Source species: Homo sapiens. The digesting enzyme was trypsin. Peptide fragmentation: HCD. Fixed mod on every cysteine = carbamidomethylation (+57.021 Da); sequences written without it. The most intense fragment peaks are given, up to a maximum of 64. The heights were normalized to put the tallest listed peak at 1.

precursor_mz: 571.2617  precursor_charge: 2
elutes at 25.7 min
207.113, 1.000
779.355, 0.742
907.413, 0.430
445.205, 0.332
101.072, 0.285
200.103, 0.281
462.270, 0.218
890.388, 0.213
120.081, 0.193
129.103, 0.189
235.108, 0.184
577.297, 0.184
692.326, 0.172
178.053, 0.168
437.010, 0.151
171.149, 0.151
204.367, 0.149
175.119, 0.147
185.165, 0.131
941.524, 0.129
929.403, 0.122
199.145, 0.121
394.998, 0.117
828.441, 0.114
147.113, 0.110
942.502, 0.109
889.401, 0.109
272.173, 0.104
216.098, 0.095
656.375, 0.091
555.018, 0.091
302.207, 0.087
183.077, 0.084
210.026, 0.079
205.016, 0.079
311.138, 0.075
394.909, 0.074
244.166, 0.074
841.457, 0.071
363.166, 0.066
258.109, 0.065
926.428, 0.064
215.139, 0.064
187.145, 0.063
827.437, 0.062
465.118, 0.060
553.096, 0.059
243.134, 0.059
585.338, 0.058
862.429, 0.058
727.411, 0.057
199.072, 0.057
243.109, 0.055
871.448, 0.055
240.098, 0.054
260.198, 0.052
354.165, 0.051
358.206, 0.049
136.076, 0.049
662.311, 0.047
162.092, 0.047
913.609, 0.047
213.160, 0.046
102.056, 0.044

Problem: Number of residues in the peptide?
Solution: It has 10 residues.

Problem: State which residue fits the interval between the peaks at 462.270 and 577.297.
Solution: For a gap of 115.027, the match is aspartate (D), with residue mass 115.027.

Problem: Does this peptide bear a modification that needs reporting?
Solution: No, none.

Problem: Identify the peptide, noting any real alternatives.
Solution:
1. SFQSDDSSLR (near certain)

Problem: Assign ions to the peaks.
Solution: 101.07 Imm-Q; 120.08 Imm-F; 175.12 y1; 207.11 a2; 216.10 int QS; 235.11 b2; 358.21 y3-NH3; 363.17 b3; 445.21 y8-H2O 2+; 462.27 y4; 577.30 y5; 692.33 y6; 779.36 y7; 889.40 y8-H2O; 890.39 y8-NH3; 907.41 y8

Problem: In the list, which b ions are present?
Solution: b2 and b3.

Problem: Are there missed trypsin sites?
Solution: No.

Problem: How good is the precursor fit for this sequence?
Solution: By calculation the m/z is 571.2596, which means an error of +3.6 ppm.